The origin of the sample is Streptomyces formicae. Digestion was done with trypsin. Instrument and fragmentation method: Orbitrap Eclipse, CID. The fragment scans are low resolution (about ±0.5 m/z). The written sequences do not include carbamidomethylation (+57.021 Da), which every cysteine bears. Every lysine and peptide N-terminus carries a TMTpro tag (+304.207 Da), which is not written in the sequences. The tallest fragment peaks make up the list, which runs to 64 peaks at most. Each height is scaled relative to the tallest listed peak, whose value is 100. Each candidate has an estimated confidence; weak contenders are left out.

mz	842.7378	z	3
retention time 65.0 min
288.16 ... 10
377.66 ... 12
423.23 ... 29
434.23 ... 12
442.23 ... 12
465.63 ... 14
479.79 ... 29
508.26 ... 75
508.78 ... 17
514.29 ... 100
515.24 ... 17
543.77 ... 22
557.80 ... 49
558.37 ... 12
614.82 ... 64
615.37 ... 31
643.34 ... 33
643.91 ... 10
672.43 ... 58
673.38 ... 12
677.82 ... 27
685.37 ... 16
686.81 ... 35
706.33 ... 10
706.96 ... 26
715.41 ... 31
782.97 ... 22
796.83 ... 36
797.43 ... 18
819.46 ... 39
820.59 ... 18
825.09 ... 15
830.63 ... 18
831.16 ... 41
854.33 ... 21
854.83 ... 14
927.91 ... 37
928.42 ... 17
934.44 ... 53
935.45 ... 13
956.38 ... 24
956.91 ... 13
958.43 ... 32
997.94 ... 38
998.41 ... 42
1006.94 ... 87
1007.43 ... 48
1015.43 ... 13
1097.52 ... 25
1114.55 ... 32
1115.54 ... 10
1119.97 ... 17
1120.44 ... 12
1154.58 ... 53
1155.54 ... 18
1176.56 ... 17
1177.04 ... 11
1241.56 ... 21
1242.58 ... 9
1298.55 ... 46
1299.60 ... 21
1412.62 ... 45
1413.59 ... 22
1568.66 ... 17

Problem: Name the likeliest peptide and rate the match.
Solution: HGGECIGVNGSGYDFGTPEIR
Match confidence: 0.99

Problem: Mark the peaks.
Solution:
y4	514.29
b17++	1006.94
b7++	508.26
b9++	614.82
y6	672.43
y8	934.44
y10	1154.58
b8++	557.80
y12	1298.55
y13	1412.62
y7	819.46
b17-H2O++	997.94
b15++	927.91
b13++	796.83
b11++	686.81
b10++	643.34
b8	1114.55
b6	958.43
y5	615.37
b12++	715.41
b5++	423.23
b6++	479.79
b11-H2O++	677.82
y13++	706.96
y9	1097.52
b16++	956.38
y13 M+1	1413.59
b14++	854.33
y11	1241.56
y12 M+1	1299.60
y10 M+1	1155.54
y7 M+1	820.59
y4 M+1	515.24
b20++	1176.56
b19++	1119.97
y15	1568.66
b4	685.37
b7	1015.43
y8 M+1	935.45
y6 M+1	673.38
b1	442.23
y2	288.16
b12-H2O++	706.33
b8 M+1	1115.54
y11 M+1	1242.58

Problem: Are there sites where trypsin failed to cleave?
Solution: Zero.